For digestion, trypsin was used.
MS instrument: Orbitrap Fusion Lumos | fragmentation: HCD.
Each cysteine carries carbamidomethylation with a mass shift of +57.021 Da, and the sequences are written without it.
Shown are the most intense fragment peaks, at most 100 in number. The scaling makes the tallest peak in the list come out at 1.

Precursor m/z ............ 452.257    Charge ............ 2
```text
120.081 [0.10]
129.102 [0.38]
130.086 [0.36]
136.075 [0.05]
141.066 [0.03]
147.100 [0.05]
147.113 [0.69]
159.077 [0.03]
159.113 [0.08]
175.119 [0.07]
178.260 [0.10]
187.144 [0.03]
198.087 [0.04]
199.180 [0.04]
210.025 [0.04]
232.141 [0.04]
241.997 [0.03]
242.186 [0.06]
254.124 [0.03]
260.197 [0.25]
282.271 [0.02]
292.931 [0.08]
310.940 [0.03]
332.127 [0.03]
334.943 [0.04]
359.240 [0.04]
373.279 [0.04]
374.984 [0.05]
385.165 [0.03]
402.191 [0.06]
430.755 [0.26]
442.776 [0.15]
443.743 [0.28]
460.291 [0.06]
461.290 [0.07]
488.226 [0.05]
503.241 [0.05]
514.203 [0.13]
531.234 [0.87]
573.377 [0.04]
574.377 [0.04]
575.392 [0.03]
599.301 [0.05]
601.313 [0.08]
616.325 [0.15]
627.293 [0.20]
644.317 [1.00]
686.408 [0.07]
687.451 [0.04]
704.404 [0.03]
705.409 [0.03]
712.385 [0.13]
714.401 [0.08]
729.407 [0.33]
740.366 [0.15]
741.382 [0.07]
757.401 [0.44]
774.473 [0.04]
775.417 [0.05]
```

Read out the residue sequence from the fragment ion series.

Precursor at m/z 452.257 and 2+, hence neutral mass 902.499 Da.

For the y series, read from the C-terminus and start from water plus a proton (19.018):
y1 147.113: +128.095 = K
y2 260.197: +113.084 = L/I
y3 373.279: +113.082 = L/I
y ion 704.404: +331.125 = residues not identified by this step
Last y ion to whole peptide (MH+): 199.10 = a gap, perhaps A + Q

With a proton (1.007) as the starting point, the b ladder from the N-terminus reads:
b ion 402.191: +401.184 = residues not identified by this step
b ion 531.234: +129.043 = E
b ion 644.317: +113.083 = L/I
b ion 757.401: +113.084 = L/I
Step from the final b ion to the whole peptide (MH+ - H2O): 128.10 = K

Given the precursor mass, the b ion at 402.191 and the y ion at 704.404 break bonds that are 202.08 apart: a gap, perhaps A + M, or T + T

From these steps alone: <199.10><202.08>ELLK. Any L could be I.

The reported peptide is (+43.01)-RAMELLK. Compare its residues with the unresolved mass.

199.10: (+43.01)-R, 199.107 by calculation
202.08: AM, 202.078 by calculation
The peptide's calculated mass is 902.501 Da.

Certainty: probable
Ions assigned: 129.102 = y1-18 | 130.086 = y1-17 | 147.113 = y1 | 242.186 = y2-18 | 254.124 = b2-17 | 260.197 = y2 | 332.127 = internal AME | 373.279 = y3 | 385.165 = b3-17 | 402.191 = b3 | 443.743 = p-17^2 | 503.241 = a4 | 514.203 = b4-17 | 531.234 = b4 | 616.325 = a5 | 627.293 = b5-17 | 644.317 = b5 | 704.404 = y6 | 729.407 = a6 | 757.401 = b6